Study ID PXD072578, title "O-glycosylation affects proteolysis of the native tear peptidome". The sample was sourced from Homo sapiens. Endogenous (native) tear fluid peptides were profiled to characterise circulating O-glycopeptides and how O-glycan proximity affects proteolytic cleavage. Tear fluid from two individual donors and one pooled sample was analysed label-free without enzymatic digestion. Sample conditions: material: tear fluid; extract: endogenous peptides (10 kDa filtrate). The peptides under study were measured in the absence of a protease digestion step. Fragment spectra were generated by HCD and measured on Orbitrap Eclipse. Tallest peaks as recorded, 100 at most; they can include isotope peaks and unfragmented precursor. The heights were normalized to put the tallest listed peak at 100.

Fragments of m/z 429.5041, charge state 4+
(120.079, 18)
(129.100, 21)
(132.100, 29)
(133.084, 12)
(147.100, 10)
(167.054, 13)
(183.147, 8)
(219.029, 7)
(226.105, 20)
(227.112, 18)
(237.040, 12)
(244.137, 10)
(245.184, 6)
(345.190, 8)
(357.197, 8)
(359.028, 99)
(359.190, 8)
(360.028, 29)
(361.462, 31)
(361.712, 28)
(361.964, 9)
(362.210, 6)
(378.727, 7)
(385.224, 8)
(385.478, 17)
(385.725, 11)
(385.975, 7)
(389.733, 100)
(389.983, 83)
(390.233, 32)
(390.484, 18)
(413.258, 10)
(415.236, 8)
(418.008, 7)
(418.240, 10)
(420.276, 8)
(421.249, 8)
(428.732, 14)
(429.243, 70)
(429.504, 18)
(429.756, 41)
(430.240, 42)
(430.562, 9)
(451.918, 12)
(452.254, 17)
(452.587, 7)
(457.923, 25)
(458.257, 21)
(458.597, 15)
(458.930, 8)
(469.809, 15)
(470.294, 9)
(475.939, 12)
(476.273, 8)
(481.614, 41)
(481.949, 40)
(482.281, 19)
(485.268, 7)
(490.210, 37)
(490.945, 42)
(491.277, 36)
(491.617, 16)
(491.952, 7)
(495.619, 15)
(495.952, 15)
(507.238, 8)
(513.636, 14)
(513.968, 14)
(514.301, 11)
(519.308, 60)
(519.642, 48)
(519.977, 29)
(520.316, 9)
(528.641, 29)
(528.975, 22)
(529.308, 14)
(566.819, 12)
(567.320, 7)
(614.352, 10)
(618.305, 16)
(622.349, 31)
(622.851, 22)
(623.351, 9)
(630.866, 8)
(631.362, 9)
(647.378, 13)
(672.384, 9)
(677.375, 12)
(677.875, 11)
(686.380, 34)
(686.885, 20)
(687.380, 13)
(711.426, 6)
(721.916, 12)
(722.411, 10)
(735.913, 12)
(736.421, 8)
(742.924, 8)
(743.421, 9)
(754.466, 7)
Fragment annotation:
132.100  y1 +L
245.184  y2 +L
244.137  b2 +SR
490.210  b4 +MD
618.305  b5 +K
359.190  b6++ +V
622.349  b10++
415.236  b10+++
686.380  b11++ +Q
457.923  b11+++
735.913  b12++ +V
490.945  b12+++
528.641  b13+++ +L
227.112  b2-NH3
677.375  b11-H2O++
429.504  parent++++
458.257  b11+++ isotope
491.277  b12+++ isotope
528.975  b13+++ isotope
529.308  b13+++ 2nd isotope
622.851  b10++ isotope
623.351  b10++ 2nd isotope
677.875  b11-H2O++ isotope
686.885  b11++ isotope
736.421  b12++ isotope
Leading candidate: SRMDKVERLKQVLL
Match confidence: 0.99
Next best: none
PTMs: none
Molecular formula: C74H135N23O21S
Monoisotopic mass: 1713.9924 Da
Mass error: -2.9 ppm
Explained intensity: 26%
Bond coverage: 8 of 13
Protein match: Lactotransferrin (LTF, P02788)
Position in protein: 620-633
Organism: Homo sapiens
Neutral mass: 1713.987 Da
Order taken from the database: S1-R2, M3-D4, E7-K10